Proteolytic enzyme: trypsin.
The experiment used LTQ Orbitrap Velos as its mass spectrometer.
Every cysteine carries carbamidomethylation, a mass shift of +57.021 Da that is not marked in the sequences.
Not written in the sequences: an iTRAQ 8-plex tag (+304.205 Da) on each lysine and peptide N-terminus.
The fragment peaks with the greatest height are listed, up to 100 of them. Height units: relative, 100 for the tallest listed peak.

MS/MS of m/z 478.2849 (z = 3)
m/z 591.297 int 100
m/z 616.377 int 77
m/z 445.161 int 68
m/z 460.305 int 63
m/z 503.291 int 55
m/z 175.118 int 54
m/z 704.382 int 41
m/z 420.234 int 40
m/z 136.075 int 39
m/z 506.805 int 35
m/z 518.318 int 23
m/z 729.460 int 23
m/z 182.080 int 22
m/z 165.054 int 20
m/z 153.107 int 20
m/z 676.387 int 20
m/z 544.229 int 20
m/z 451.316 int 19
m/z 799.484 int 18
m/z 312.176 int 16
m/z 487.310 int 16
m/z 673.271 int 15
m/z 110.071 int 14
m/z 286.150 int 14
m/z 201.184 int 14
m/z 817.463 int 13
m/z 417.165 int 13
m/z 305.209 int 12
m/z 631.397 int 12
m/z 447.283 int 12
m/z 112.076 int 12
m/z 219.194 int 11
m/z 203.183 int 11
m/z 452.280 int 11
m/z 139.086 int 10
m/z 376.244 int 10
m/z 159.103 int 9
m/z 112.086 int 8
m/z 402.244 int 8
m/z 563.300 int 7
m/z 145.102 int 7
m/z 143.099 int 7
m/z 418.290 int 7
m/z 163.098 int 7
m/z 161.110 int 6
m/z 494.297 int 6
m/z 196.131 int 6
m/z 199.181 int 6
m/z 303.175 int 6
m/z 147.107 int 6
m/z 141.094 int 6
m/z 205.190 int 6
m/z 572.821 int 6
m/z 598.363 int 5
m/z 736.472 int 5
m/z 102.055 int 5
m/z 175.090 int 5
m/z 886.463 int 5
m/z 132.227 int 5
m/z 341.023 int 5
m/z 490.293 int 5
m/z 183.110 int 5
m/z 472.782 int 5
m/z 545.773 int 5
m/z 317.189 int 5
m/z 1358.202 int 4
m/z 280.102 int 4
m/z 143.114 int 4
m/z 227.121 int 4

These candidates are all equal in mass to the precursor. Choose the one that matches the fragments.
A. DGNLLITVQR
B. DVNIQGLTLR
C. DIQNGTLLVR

Answer: A

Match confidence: very strong, 99%
Fragment matches: 112.086 R-NH3 immonium, 175.118 y1, 286.150 y2-NH3, 303.175 y2, 305.209 tag ion, 402.244 y3, 420.234 b1, 503.291 y4, 563.300 a3, 591.297 b3, 598.363 y5-H2O, 616.377 y5, 676.387 a4, 704.382 b4, 729.460 y6, 817.463 b5